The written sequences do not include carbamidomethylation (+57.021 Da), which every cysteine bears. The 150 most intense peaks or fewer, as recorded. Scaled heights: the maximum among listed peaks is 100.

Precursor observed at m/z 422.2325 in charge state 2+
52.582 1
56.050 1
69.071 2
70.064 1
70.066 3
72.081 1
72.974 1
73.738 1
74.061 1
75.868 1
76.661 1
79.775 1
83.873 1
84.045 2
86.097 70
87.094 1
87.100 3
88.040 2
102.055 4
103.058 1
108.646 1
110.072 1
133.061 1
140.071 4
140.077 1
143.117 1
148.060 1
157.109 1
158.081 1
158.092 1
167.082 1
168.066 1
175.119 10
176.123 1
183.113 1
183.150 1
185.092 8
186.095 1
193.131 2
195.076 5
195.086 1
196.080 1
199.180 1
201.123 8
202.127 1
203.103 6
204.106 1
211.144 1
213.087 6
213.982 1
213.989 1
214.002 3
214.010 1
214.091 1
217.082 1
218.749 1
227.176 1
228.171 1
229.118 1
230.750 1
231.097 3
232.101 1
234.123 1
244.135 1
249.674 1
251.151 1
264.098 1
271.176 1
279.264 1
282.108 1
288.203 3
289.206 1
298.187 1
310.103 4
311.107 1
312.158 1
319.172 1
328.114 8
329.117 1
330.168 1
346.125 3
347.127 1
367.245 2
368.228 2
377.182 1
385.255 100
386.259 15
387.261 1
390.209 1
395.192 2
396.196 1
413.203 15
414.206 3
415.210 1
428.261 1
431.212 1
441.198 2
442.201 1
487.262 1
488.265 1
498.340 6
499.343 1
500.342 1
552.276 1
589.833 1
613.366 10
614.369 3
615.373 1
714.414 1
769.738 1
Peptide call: ETDIPLR (0.99)
Calculated monoisotopic mass: 842.4498 Da
Precursor error: +0.8 ppm
Matched intensity: 80%
Cleavages seen: 6 of 6
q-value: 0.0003
Observed mass: 842.450 Da
Ions assigned:
ion	m/z
y3	385.255
Imm-L/I	86.097
y3 13C	386.259
y5	613.366
y1	175.119
b3-H2O	328.114
int DI-CO	201.123
y4	498.340
b2-H2O	213.087
a2	203.103
a1	102.055
b2	231.097
Imm-L/I 13C	87.100
b3	346.125
y2	288.203
Imm-P	70.066
y5 13C	614.369
Imm-D	88.040
Imm-E-H2O	84.045
y3-H2O	367.245
y3-NH3	368.228
b4-H2O	441.198
y4 13C	499.343
int DI	229.118
y3 13C2	387.261
b3-H2O 13C	329.117
int DI-CO 13C	202.127
Imm-T	74.061
int IP	211.144
int TD	217.082
int IP-CO	183.150
y6	714.414
b3 13C	347.127
y2 13C	289.206
y4++	249.674
y1 13C	176.123
y2-NH3	271.176
y5 13C2	615.373
b2 13C	232.101
y1-NH3	158.092
b4-H2O 13C	442.201
a2 13C	204.106
a1 13C	103.058
y4 13C2	500.342
y1-H2O	157.109
int TDI-H2O	312.158
int TDI	330.168

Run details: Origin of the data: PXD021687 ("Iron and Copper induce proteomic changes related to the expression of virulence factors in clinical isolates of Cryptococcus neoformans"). Species of origin: Cryptococcus neoformans VNI. Sample conditions: strain: clinical isolate 2807 (VNI); material: cytoplasmic protein extract of yeast cells; medium: minimal medium. enzyme=trypsin. The instrument used was Q Exactive HF.